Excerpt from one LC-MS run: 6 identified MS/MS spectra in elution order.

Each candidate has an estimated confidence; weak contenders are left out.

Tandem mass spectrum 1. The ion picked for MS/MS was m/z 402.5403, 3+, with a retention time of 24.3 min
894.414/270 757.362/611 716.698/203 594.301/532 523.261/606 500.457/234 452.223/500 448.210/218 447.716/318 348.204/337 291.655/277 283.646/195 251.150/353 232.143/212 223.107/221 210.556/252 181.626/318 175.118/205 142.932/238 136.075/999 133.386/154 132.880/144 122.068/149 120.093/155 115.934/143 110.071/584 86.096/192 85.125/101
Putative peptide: TPLHYAAGYGR
Reliability: 0.99
Calculated mass: 1204.5989 Da
Stretches of unproven order: T1-L3, G8-Y9
Marked peaks: 136.075 is immonium Y, 757.362 is y7, 523.261 is y5, 110.071 is immonium H, 594.301 is y6, 452.223 is y4, 251.150 is internal LH, 348.204 is internal PLH, 447.716 is y8^2, 894.414 is y8, 232.143 is y2, 175.118 is y1, 86.096 is immonium L/I

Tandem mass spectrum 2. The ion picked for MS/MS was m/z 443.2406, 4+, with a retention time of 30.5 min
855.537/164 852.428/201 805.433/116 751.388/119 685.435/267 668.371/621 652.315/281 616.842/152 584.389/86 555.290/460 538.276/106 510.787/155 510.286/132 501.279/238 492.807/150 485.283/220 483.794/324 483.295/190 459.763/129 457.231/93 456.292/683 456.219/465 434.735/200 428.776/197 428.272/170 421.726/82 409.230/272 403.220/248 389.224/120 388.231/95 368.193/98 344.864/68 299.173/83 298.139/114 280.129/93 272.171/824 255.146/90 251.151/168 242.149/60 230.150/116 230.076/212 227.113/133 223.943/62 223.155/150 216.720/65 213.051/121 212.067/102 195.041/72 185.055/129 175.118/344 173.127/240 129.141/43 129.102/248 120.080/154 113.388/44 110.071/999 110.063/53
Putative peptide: SRPDVLHLTVNEHPR
Reliability: 0.99
Calculated mass: 1768.9333 Da
Stretches of unproven order: S1-D4
Marked peaks: 110.071 is immonium H, 272.171 is y2, 668.371 is b6, 456.219 is b4, 555.290 is b5, 175.118 is y1, 652.315 is y5, 409.230 is y3, 403.220 is b7^2, 501.279 is b9-H2O^2, 852.428 is y7, 251.151 is internal LH, 510.787 is b9^2+i, 616.842 is b11^2, 223.155 is internal LH-CO, 227.113 is b2-NH3, 510.286 is b9^2, 459.763 is b8^2, 751.388 is y6, 805.433 is b7, 538.276 is y4, 368.193 is y9^3, 255.146 is y2-NH3

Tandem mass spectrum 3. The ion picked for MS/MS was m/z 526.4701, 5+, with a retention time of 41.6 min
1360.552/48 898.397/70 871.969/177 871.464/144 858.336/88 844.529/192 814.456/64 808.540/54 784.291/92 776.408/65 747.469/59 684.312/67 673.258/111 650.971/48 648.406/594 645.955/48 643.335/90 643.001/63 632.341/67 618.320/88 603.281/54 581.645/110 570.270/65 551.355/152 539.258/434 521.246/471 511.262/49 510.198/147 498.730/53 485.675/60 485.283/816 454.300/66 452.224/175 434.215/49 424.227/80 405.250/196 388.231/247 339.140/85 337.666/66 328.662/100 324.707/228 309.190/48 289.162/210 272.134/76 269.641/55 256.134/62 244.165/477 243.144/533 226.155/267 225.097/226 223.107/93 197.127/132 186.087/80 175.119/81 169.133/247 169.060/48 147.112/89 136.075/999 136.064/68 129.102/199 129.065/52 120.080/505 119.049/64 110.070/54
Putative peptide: SHGGLSYGQN(deam)GSHFEPKPVPPPIPK
Reliability: 0.90
Calculated mass: 2627.3132 Da
Stretches of unproven order: S1-H2, G8-Q9, N10-K17, P22-I23
Marked peaks: 136.075 is immonium Y, 648.406 is y6, 120.080 is immonium F, 244.165 is y2, 521.246 is b6-H2O, 539.258 is b6, 226.155 is y2-H2O, 169.133 is internal PV-CO, 324.707 is y6^2, 225.097 is b2, 129.102 is y1-H2O, 405.250 is internal PPPI, 844.529 is y8, 871.969 is y16^2+i, 452.224 is b5, 551.355 is y5, 871.464 is y16^2, 197.127 is internal PV, 643.335 is y18^3+i, 147.112 is y1, 339.140 is b4, 186.087 is internal GQ, 424.227 is a5, 684.312 is b7-H2O, 454.300 is y4, 643.001 is y18^3, 747.469 is y7, 110.070 is immonium H, 511.262 is a6, 434.215 is b5-H2O

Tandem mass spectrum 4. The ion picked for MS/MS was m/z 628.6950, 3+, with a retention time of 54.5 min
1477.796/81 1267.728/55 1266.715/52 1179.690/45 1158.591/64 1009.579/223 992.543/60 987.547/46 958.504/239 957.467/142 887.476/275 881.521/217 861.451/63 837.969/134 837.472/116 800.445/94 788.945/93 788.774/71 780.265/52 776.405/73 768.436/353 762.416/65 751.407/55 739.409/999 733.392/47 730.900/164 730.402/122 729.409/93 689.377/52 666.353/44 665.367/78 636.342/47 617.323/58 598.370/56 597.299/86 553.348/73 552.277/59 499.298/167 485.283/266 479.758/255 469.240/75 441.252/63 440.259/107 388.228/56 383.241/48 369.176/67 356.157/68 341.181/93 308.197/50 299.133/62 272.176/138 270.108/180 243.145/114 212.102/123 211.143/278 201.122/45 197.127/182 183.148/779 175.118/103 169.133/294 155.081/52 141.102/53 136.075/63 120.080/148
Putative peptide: PIPVPNSGIQISQLGHVK
Reliability: 0.99
Calculated mass: 1883.0629 Da
Stretches of unproven order: P1-I2, P5-N6, S12-Q13, H16-K18
Marked peaks: 739.409 is y14^2, 183.148 is a2, 768.436 is y7, 169.133 is internal PV-CO, 211.143 is b2, 1009.579 is y9, 881.521 is y8, 197.127 is internal PV, 730.900 is y14-NH3^2, 837.969 is y16^2+i, 212.102 is internal PN, 730.402 is y14-H2O^2, 837.472 is y16^2, 440.259 is y4, 788.945 is y15^2, 597.299 is internal PNSGIQ, 469.240 is internal PNSGI, 553.348 is y5, 356.157 is internal PNSG, 762.416 is b8, 299.133 is internal PNS, 992.543 is y9-NH3, 552.277 is internal PVPNSG, 1267.728 is y12+i, 751.407 is y7-NH3, 1266.715 is y12, 308.197 is b3, 383.241 is y3, 1179.690 is y11, 201.122 is internal IS

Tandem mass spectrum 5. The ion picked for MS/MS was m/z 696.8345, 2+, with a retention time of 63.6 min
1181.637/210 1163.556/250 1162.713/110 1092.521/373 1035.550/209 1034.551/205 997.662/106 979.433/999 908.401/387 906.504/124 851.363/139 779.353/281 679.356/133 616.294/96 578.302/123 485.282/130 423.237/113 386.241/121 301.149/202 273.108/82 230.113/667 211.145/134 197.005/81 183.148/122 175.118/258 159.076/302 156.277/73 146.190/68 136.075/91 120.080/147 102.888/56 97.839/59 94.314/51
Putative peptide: TGAALAEYFMYR
Reliability: 0.99
Calculated mass: 1391.6544 Da
Stretches of unproven order: T1-G2, F9-Y11
Marked peaks: 979.433 is y7, 230.113 is b3, 908.401 is y6, 1092.521 is y8, 159.076 is b2, 779.353 is y5, 175.118 is y1, 1163.556 is y9, 301.149 is b4, 120.080 is immonium F, 616.294 is y4, 136.075 is immonium Y

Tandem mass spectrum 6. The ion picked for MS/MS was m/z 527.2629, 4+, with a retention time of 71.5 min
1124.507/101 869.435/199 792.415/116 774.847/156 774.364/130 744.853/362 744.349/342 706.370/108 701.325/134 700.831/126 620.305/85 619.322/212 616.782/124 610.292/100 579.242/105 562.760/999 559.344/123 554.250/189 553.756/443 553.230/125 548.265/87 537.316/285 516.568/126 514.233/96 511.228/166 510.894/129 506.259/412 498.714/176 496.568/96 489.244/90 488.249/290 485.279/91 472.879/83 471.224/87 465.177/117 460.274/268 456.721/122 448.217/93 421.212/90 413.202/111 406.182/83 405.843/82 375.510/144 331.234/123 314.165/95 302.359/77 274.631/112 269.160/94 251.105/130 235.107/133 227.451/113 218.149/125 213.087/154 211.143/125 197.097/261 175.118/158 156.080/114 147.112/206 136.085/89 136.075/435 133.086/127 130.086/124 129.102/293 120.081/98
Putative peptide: KFETLSYLPDLSDVELAK with a calcium ion in place of two protons (+37.947 Da); the site is not settled
Reliability: 0.90
Marked peaks: 562.760 is y10^2, 553.756 is y10-H2O^2, 136.075 is immonium Y, 506.259 is b4, 744.853 is y13^2+i, 744.349 is y13^2, 129.102 is y1-H2O, 488.249 is b4-H2O, 460.274 is y4, 147.112 is y1, 869.435 is b7, 554.250 is y10-NH3^2, 213.087 is internal PD, 700.831 is y12^2, 211.143 is internal LP, 218.149 is y2, 130.086 is y1-NH3, 331.234 is y3, 559.344 is y5, 456.721 is y8^2, 413.202 is internal PDLS, 706.370 is b6, 1124.507 is y10, 610.292 is y11-H2O^2, 120.081 is immonium F, 514.233 is y9^2

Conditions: The sample was obtained from Arabidopsis thaliana. The enzyme used for digestion was trypsin. Spectra were recorded on Orbitrap Eclipse using HCD fragmentation.